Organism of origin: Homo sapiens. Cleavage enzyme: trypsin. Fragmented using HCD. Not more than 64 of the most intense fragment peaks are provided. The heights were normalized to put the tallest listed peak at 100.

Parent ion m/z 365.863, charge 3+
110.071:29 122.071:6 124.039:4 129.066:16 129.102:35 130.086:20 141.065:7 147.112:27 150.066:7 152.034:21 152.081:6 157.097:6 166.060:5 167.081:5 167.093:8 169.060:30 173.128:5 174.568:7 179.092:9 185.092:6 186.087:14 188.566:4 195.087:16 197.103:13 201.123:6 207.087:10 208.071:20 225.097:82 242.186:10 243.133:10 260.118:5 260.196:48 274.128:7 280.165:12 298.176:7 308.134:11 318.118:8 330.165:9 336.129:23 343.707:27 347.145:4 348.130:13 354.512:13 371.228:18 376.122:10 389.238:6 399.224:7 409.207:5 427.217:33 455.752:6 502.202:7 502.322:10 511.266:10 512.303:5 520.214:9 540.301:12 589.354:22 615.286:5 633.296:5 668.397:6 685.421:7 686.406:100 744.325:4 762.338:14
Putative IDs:
1. GQSHPSLQ(deam)LK - very strong
Monoisotopic mass: 1094.5720 Da | Backbone bonds with an ion: 7 of 9 | Source protein: Interleukin-37 (IL37, Q9NZH6) | Residues: 127-136 | Taxon: Homo sapiens | Residues whose order the peaks leave open: G1-Q2, S3-H4
Matched peaks:
- y6, 686.406
- y2, 260.196
- y1-H2O, 129.102
- internal PSLQ(deam), 427.217
- b2-NH3, 169.060
- imm(H), 110.071
- y1, 147.112
- y6++, 343.707
- y5, 589.354
- y1-NH3, 130.086
- y3-H2O, 371.228
- b2, 186.087
- internal PSL-H2O, 280.165
- internal PSLQ(deam)L, 540.301
- y9-NH3++, 511.266
- y4, 502.322
- y2-H2O, 242.186
- internal SLQ(deam), 330.165
- internal PSL, 298.176
- y3, 389.238
- y6-H2O, 668.397
- y8++, 455.752